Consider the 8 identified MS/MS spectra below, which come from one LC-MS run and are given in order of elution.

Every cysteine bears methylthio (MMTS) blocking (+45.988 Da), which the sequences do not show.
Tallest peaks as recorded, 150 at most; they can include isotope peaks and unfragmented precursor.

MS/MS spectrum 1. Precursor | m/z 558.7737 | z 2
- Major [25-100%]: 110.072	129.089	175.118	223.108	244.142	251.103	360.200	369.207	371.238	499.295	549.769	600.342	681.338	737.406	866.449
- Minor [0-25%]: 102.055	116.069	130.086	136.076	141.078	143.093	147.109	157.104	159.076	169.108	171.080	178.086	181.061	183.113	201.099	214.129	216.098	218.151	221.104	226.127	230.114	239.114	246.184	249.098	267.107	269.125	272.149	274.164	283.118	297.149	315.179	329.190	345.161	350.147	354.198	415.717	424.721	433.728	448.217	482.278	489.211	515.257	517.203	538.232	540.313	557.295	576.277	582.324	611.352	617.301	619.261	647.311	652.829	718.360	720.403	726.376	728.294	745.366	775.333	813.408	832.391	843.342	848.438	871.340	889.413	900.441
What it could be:
#1 GAVGNAAQASDR	90%
Chemical formula: C43H73N17O18 | Observed mass: 1115.533 Da
Fragment ions: 175.118 = y1, 448.217 = y4, 576.277 = y5, 647.311 = y6, 718.360 = y7, 832.391 = y8, 889.413 = y9, 549.769 = parent-H2O 2+

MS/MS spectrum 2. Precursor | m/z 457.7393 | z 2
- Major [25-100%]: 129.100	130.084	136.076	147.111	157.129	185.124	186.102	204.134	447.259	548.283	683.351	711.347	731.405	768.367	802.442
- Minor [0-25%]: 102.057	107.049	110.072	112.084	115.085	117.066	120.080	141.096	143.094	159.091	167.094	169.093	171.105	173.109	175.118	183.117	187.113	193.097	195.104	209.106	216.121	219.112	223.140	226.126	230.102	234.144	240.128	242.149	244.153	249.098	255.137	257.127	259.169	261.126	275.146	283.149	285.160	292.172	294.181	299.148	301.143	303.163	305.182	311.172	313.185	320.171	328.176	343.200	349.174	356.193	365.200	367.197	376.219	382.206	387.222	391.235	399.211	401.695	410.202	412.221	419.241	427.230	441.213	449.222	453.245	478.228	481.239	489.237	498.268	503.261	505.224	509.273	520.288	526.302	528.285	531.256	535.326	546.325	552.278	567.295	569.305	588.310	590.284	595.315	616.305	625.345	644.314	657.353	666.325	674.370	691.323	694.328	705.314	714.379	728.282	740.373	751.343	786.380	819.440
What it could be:
#1 RYVEYGK	99%
Chemical formula: C42H63N11O12 | Observed mass: 913.464 Da
Fragment ions: 147.111 = y1, 204.134 = y2, 367.197 = y3, 320.171 = b2, 419.241 = b3, 548.283 = b4, 711.347 = b5, 768.367 = b6, 130.084 = y1-NH3, 478.228 = y4-H2O, 531.256 = b4-NH3, 751.343 = b6-NH3, 520.288 = a4, 683.351 = a5, 740.373 = a6, 449.222 = parent-NH3 2+, 136.076 = Imm-Y

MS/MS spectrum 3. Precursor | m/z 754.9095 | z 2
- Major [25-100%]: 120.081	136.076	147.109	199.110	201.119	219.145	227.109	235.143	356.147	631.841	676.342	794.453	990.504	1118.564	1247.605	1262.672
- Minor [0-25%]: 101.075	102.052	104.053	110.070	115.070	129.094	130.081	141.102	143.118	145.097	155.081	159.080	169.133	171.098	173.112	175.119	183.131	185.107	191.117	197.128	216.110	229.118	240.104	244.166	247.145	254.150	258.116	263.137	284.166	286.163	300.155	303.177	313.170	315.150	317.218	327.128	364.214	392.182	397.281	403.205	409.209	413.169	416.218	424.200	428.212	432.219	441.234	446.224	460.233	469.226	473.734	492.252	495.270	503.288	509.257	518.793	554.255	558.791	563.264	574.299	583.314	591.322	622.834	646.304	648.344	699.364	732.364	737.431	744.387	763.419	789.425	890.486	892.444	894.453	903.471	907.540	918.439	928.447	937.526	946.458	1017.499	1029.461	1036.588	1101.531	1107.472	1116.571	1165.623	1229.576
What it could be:
#1 FVPEELGPHSVAVK	99%
Chemical formula: C70H109N17O20 | Observed mass: 1507.804 Da
Fragment ions: 317.218 = y3, 737.431 = y7, 794.453 = y8, 907.540 = y9, 1036.588 = y10, 518.793 = y10 2+, 1165.623 = y11, 583.314 = y11 2+, 1262.672 = y12, 631.841 = y12 2+, 247.145 = b2, 622.834 = y12-H2O 2+, 300.155 = int. ELG, 356.147 = int. PEE, 469.226 = int. PEEL, 591.322 = int. PHSVAV, 110.070 = Imm-H, 120.081 = Imm-F

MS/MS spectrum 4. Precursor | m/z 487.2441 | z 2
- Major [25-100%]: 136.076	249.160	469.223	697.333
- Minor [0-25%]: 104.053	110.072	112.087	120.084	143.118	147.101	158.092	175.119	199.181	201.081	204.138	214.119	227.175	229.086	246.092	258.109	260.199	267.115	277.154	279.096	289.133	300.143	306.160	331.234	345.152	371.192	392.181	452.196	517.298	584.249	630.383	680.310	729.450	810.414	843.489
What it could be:
#1 YILDYMR	99%
Chemical formula: C45H68N10O12S | Observed mass: 972.474 Da
Fragment ions: 175.119 = y1, 306.160 = y2, 469.223 = y3, 584.249 = y4, 697.333 = y5, 810.414 = y6, 277.154 = b2, 158.092 = y1-NH3, 289.133 = y2-NH3, 452.196 = y3-NH3, 680.310 = y5-NH3, 249.160 = a2, 199.181 = int. IL-CO, 227.175 = int. IL, 279.096 = int. DY, 392.181 = int. LDY, 104.053 = Imm-M, 112.087 = Imm-R-NH3, 136.076 = Imm-Y
Probably co-isolated: MNVLADALK (2+), giving 246.092 = b2, 260.199 = y2, 331.234 = y3, 517.298 = y5, 630.383 = y6, 729.450 = y7, 843.489 = y8

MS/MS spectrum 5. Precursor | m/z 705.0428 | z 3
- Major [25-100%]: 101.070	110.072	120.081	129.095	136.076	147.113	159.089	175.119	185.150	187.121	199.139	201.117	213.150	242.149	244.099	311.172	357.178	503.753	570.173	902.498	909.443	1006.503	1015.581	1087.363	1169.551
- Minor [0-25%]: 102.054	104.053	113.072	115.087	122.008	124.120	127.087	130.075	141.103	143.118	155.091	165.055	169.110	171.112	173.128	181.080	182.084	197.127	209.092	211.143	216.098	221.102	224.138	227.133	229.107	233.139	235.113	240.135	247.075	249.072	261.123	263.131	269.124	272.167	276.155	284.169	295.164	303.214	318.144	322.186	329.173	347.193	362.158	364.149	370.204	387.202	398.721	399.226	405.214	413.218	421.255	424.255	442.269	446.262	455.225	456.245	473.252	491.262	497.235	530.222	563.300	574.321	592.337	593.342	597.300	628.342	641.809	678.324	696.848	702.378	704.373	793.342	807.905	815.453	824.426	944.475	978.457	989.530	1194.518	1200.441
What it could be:
#1 NELVSAQNEILSLQQVAEK	90%
Chemical formula: C90H153N25O33 | Observed mass: 2112.107 Da
Fragment ions: 147.113 = y1, 276.155 = y2, 347.193 = y3, 446.262 = y4, 574.321 = y5, 702.378 = y6, 815.453 = y7, 902.498 = y8, 1015.581 = y9, 357.178 = b3, 456.245 = b4, 399.226 = y7-H2O 2+, 216.098 = a2, 101.070 = Imm-Q, 102.054 = Imm-E

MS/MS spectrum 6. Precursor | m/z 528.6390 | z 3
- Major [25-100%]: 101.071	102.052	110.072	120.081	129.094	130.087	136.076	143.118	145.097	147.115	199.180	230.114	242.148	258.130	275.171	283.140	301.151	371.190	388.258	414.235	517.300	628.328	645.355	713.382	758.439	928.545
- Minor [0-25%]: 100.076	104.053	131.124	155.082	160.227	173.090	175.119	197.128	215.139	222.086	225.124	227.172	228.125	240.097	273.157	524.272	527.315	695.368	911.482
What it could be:
#1 ATQLLEGLIQELQK	99%
Chemical formula: C70H122N18O23 | Observed mass: 1582.895 Da
Fragment ions: 147.115 = y1, 275.171 = y2, 388.258 = y3, 517.300 = y4, 645.355 = y5, 758.439 = y6, 928.545 = y8, 173.090 = b2, 301.151 = b3, 414.235 = b4, 713.382 = b7, 130.087 = y1-NH3, 628.328 = y5-NH3, 155.082 = b2-H2O, 283.140 = b3-H2O, 695.368 = b7-H2O, 145.097 = a2, 273.157 = a3, 230.114 = int. TQ, 242.148 = int. QL, 371.190 = int. IQE, 101.071 = Imm-Q

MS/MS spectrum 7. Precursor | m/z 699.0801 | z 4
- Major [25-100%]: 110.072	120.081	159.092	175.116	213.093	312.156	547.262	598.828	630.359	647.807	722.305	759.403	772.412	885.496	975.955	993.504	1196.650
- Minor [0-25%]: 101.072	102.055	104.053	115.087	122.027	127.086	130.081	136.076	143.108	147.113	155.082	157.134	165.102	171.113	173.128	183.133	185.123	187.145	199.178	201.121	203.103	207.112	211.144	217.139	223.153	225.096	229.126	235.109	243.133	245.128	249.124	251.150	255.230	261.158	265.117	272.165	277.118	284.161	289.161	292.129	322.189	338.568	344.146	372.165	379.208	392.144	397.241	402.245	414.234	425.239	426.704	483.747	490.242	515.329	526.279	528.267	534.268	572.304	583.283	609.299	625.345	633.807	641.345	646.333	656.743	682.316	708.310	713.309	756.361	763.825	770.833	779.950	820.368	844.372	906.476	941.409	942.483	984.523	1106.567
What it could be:
#1 HLAEYTHIEAECPFISFEDLLNR	98%
Chemical formula: C125H185N31O38S2 | Observed mass: 2792.291 Da
Fragment ions: 175.116 = y1, 289.161 = y2, 402.245 = y3, 515.329 = y4, 630.359 = y5, 759.403 = y6, 906.476 = y7, 993.504 = y8, 251.150 = b2, 322.189 = b3, 426.704 = b7 2+, 583.283 = b10 2+, 647.807 = b11 2+, 722.305 = b12 2+, 770.833 = b13 2+, 844.372 = b14 2+, 713.309 = b12-H2O 2+, 223.153 = a2, 392.144 = int. FED, 102.055 = Imm-E, 110.072 = Imm-H, 120.081 = Imm-F, 136.076 = Imm-Y
Probably co-isolated: TTPDVIFVFGFR (2+), giving 203.103 = b2, 379.208 = y3, 526.279 = y4, 625.345 = y5, 772.412 = y6, 885.496 = y7, 1196.650 = y10

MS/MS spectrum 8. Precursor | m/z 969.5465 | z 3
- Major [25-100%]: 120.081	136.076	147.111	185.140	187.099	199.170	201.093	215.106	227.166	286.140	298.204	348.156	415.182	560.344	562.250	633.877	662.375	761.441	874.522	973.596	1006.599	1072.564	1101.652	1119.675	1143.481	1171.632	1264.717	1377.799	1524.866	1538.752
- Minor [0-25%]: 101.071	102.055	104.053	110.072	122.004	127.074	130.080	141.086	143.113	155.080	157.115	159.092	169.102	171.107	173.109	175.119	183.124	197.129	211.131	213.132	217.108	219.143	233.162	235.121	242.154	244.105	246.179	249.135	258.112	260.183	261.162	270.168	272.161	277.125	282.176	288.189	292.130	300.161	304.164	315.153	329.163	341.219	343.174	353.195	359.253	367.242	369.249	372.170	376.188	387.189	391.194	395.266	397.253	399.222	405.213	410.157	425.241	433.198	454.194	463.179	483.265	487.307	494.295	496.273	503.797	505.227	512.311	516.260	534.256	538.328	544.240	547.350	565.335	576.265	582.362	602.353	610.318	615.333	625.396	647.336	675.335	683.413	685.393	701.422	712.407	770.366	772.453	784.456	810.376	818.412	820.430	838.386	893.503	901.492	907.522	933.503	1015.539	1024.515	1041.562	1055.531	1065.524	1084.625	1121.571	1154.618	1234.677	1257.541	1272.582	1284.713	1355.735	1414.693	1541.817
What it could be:
#1 LIAVNAPDLVLFVGEALVGNEAVDQLVK	99%
Chemical formula: C133H220N32O40 | Observed mass: 2905.618 Da
Fragment ions: 147.111 = y1, 246.179 = y2, 602.353 = y5, 701.422 = y6, 772.453 = y7, 901.492 = y8, 1015.539 = y9, 1072.564 = y10, 1171.632 = y11, 1284.713 = y12, 1355.735 = y13, 1541.817 = y15, 582.362 = b6, 907.522 = b9, 1006.599 = b10, 1119.675 = b11, 683.413 = y6-H2O, 1055.531 = y10-NH3, 1154.618 = y11-NH3, 494.295 = b5-NH3, 565.335 = b6-NH3, 662.375 = b7-NH3, 1101.652 = b11-H2O, 304.164 = int. FVG, 341.219 = int. QLV, 425.241 = int. PDLV, 685.393 = int. PDLVLF, 101.071 = Imm-Q, 102.055 = Imm-E, 120.081 = Imm-F
Probably co-isolated: DVAEFLYQVLVDSTVLK (2+), giving 286.140 = b3, 415.182 = b4, 562.250 = b5, 675.335 = b6, 761.441 = y7, 874.522 = y8, 973.596 = y9, 1065.524 = b9, 1264.717 = y11, 1377.799 = y12, 1524.866 = y13

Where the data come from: Sample organism: Gallus gallus. Digestion: trypsin. These spectra were measured on Q Exactive.